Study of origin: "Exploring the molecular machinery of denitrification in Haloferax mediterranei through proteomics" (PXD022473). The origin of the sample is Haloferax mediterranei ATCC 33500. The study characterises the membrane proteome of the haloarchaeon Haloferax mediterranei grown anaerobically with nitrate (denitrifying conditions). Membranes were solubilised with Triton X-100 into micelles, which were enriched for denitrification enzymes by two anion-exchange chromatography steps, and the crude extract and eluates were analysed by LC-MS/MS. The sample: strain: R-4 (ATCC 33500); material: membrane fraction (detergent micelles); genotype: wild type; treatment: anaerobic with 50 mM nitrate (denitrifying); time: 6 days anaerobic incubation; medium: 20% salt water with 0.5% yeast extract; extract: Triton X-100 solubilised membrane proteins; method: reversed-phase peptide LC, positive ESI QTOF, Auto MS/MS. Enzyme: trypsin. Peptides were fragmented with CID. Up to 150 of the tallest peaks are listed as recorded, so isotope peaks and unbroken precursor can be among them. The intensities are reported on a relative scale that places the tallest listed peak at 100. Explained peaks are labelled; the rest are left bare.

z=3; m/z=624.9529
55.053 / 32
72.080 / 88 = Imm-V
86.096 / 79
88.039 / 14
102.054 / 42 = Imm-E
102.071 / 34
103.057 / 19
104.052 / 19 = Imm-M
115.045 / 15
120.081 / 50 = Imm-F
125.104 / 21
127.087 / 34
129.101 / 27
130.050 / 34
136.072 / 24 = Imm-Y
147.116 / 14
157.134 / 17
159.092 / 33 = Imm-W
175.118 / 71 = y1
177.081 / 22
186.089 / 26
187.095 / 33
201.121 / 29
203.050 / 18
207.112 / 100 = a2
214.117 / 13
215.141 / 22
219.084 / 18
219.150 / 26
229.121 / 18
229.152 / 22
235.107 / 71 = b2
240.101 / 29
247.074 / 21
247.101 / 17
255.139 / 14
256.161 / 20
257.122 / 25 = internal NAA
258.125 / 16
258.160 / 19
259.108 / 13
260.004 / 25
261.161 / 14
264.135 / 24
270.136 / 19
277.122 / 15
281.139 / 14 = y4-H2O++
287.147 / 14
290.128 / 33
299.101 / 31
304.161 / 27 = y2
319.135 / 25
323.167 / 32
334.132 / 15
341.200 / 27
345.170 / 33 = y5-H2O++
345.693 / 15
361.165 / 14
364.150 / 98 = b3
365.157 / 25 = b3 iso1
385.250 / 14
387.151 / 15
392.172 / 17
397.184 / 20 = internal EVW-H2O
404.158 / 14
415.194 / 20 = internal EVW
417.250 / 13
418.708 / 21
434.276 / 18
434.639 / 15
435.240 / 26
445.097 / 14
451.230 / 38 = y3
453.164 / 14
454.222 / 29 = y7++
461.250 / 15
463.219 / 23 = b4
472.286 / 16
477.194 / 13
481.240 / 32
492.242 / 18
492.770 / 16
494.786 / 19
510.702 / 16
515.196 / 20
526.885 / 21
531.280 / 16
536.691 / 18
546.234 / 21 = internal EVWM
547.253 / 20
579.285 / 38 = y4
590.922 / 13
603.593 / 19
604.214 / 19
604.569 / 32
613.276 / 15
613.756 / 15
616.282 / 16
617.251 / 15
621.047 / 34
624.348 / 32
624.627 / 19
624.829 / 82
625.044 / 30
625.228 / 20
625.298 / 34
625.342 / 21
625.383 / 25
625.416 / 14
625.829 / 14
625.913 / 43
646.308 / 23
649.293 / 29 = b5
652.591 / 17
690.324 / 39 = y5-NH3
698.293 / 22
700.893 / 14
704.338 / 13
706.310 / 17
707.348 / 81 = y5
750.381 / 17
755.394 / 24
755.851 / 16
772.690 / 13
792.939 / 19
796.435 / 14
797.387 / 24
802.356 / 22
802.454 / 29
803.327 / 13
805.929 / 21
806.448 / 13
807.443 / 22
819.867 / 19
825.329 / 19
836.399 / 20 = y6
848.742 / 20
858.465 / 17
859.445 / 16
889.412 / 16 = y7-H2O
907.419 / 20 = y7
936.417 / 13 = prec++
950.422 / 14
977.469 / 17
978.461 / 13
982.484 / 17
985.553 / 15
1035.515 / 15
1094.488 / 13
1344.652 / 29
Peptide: AYEVWMNAAEQQFER via the M+1 peak
Confidence: fairly high
Modified residues: none
Elemental formula: C83H118N22O26S
Theoretical neutral mass: 1870.8308 Da
Matched intensity: 31%
Bond coverage: 11 of 14
Protein match: Poly(3-hydroxyalkanoate) polymerase subunit PhaE (phaE, I3R9Z3)
Residues: 63-77
Precursor neutral mass: 1871.837 Da (M+1 peak)